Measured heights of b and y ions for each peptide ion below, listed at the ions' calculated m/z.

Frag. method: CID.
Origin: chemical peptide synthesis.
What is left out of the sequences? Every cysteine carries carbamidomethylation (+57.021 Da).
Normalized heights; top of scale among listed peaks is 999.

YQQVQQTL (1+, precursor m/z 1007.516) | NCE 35
292.129 60 b2
361.208 20 y3
420.188 140 b3
489.267 210 y4
519.256 280 b4
588.335 110 y5
647.315 460 b5
716.394 250 y6
775.373 739 b6
844.452 30 y7
876.421 999 b7

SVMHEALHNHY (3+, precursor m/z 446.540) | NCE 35
160.074 20 y2++
182.081 70 y1
187.108 110 b2
285.625 60 y4++
319.140 30 y2
342.167 20 y5++
377.685 30 y6++
384.689 340 b7++
433.183 90 y3
455.207 10 b4
510.736 240 y8++
570.242 100 y4
576.256 999 y9++
578.769 120 b10++
584.250 20 b5
625.790 20 y10++
655.287 30 b6
683.326 20 y5
754.363 20 y6
768.371 20 b7
883.406 50 y7

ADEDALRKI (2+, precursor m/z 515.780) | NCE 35
187.071 100 b2
260.197 60 y2
300.713 50 y5++
316.114 50 b3
358.227 60 y6++
386.185 20 b7++
416.298 130 y3
422.748 999 y7++
431.141 110 b4
450.233 210 b8++
480.261 170 y8++
502.178 50 b5
529.382 160 y4
600.419 320 y5
615.262 20 b6
715.446 220 y6
771.363 150 b7
844.489 80 y7
899.458 60 b8

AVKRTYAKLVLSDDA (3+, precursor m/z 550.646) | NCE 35
205.082 58 y2
407.141 38 y4
430.740 19 y8++
459.780 38 b8++
516.322 38 b9++
520.225 58 y5
565.856 154 b10++
622.398 250 b11++
665.914 269 b12++
723.427 673 b13++
740.412 154 y13++
780.941 999 b14++
790.457 58 b7

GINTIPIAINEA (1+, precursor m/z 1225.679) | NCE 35
446.225 10 y4
499.287 20 b5
709.424 60 b7
727.398 999 y7
780.461 70 b8
840.483 30 y8
893.545 120 b9
1007.588 40 b10
1055.573 40 y10
1136.631 180 b11

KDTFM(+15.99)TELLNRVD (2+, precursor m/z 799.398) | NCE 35
244.129 81 b2
345.177 67 b3
365.216 13 y6++
370.668 27 b6++
389.214 122 y3
480.261 27 y8++
492.245 54 b4
503.257 257 y4
548.273 27 b9++
605.295 54 b10++
616.341 351 y5
627.313 81 y10++
639.281 95 b5
677.837 95 y11++
683.345 675 b11++
729.425 486 y6
732.879 999 b12++
735.351 67 y12++
740.328 122 b6
858.468 175 y7
869.371 108 b7
959.516 472 y8
982.455 122 b8
1095.539 135 b9
1106.551 216 y9
1209.582 67 b10
1253.620 108 y10
1354.667 189 y11
1469.694 230 y12

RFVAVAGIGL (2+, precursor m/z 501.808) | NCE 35
189.123 380 y2
302.207 60 y3
304.177 20 b2
322.698 10 b6++
351.208 130 b7++
359.229 140 y4
403.245 60 b3
407.750 539 b8++
430.266 470 y5
436.261 929 b9++
474.282 150 b4
529.334 40 y6
573.351 490 b5
600.372 50 y7
644.388 310 b6
699.440 20 y8
701.409 559 b7
814.493 999 b8
871.515 200 b9

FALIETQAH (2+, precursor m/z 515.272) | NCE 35
156.077 10 y1
219.113 360 b2
227.114 60 y2
332.197 410 b3
349.677 10 y6++
355.172 50 y3
406.219 300 y7++
441.738 40 y8++
445.281 300 b4
456.220 290 y4
574.324 130 b5
585.263 999 y5
675.371 40 b6
698.347 719 y6
803.430 30 b7
811.431 609 y7
874.467 20 b8
882.468 40 y8

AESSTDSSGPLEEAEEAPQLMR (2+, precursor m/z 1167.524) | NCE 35
419.243 20 y3
547.302 10 y4
591.226 20 b6
644.355 999 y5
678.258 20 b7
715.392 490 y6
765.290 20 b8
785.383 20 y14++
822.311 30 b9
844.435 250 y7
929.928 10 y17++
973.477 290 y8
980.452 60 y18++
1023.968 30 y19++
1032.448 80 b11
1044.514 290 y9
1067.484 110 y20++
1132.005 40 y21++
1173.557 230 y10
1290.533 110 b13
1302.599 210 y11
1361.570 70 b14
1415.683 20 y12
1490.613 110 b15
1512.736 340 y13
1569.758 470 y14
1619.656 250 b16
1656.790 180 y15
1690.693 539 b17
1743.822 190 y16
1858.849 60 y17
1915.804 40 b19
1959.896 10 y18

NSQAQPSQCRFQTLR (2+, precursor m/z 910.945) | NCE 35
288.203 91 y2
330.141 272 b3
389.251 136 y3
401.178 500 b4
490.758 45 y7++
517.309 227 y4
529.237 136 b5
554.788 45 y8++
626.289 91 b6
646.830 999 y10++
652.794 136 b11++
664.378 681 y5
710.859 409 y11++
713.321 91 b7
716.823 136 b12++
746.378 409 y12++
810.407 318 y13++
820.479 45 y6
823.889 91 b14++
841.380 91 b8
853.923 681 y14++
980.509 45 y7
1157.512 318 b10
1195.600 91 y9
1292.653 182 y10
1304.580 136 b11
1432.639 272 b12
1533.686 136 b13
1619.807 227 y13
1646.770 590 b14